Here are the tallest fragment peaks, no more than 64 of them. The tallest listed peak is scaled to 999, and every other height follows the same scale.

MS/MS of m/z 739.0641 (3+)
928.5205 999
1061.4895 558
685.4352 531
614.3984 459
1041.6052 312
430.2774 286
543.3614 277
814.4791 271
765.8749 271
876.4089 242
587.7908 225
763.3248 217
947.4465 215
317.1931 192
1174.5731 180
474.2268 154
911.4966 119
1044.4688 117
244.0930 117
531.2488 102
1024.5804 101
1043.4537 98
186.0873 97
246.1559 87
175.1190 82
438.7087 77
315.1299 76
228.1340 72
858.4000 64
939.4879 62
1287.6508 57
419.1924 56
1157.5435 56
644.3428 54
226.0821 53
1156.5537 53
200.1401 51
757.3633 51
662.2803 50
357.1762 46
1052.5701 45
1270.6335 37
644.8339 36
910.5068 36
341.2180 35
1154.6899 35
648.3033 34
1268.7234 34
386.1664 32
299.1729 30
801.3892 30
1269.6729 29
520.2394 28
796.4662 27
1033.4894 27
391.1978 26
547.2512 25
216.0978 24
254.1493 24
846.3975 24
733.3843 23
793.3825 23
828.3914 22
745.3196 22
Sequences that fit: {"TPGYTGADLANLLNEAAILAAR": "95%"}
Chemical formula: C97H159N27O32 | Precursor error: +2.7 ppm | Share of listed intensity explained: 82% | Cleavages seen: 17 of 21 | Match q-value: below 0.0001
Interpreted peaks: {"175.1190": "y(1)", "246.1559": "y(2)", "317.1931": "y(3)", "430.2774": "y(4)", "543.3614": "y(5)", "614.3984": "y(6)", "685.4352": "y(7)", "814.4791": "y(8)", "928.5205": "y(9)", "1041.6052": "y(10)", "1154.6899": "y(11)", "1268.7234": "y(12)", "419.1924": "b(4)", "520.2394": "b(5)", "648.3033": "b(7)", "763.3248": "b(8)", "876.4089": "b(9)", "947.4465": "b(10)", "1061.4895": "b(11)", "1174.5731": "b(12)", "1287.6508": "b(13)", "796.4662": "y(8)-18", "910.5068": "y(9)-18", "911.4966": "y(9)-17", "1024.5804": "y(10)-17", "745.3196": "b(8)-18", "858.4000": "b(9)-18", "1044.4688": "b(11)-17", "1156.5537": "b(12)-18", "1157.5435": "b(12)-17", "1270.6335": "b(13)-17", "228.1340": "a(3)", "391.1978": "a(4)", "1033.4894": "a(11)", "733.3843": "prec-17^3+", "186.0873": "int(AN)", "216.0978": "int(NE-28)", "226.0821": "int(NE-18)", "244.0930": "int(NE)", "299.1729": "int(LAN)", "315.1299": "int(NEA)", "341.2180": "int(NLL)", "357.1762": "int(LNE)", "386.1664": "int(NEAA)", "547.2512": "int(PGYTGA)"}

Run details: Recorded for this sample: organism: Synechococcus; treatment: cyanophage infection. Proteins were digested with trypsin. The peptide ions were fragmented by HCD; the mass spectrometer was Q Exactive.